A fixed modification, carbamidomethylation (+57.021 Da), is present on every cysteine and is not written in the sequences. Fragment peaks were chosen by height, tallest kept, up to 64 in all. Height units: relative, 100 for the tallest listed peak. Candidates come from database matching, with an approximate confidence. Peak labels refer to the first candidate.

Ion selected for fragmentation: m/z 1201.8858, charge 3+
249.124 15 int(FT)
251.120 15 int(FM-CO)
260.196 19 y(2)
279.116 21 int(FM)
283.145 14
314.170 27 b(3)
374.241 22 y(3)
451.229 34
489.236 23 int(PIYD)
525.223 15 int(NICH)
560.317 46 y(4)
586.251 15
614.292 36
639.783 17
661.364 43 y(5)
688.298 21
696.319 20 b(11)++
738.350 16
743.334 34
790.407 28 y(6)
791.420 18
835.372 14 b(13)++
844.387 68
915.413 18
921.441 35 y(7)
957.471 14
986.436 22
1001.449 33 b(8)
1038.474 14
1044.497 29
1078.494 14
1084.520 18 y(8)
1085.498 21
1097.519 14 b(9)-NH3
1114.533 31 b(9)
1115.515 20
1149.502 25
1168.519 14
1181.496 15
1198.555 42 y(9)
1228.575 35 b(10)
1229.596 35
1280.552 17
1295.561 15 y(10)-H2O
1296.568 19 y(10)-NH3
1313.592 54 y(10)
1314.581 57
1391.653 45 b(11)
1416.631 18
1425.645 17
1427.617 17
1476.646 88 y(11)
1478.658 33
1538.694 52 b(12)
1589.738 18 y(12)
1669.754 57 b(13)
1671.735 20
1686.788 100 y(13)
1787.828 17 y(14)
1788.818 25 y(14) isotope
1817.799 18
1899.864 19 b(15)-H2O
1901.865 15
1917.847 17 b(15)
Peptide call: IEAYNICHLNYFMFTPIYDNYMETWNLK
Estimated probability: 99%
Mods: only the fixed ones
Molecular formula: C168H235N37O46S3
Error: +0.2 ppm
Matched intensity: 59%
Backbone bonds with an ion: 20 of 27
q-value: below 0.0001
Order not shown by the fragments: I1-A3, Y4-H8, L27-K28

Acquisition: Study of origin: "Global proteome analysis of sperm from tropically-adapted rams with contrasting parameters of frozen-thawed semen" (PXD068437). The sample material stems from Ovis aries. Sample conditions: strain: hair sheep. The enzyme used for digestion was trypsin. Instrument: Q Exactive Plus.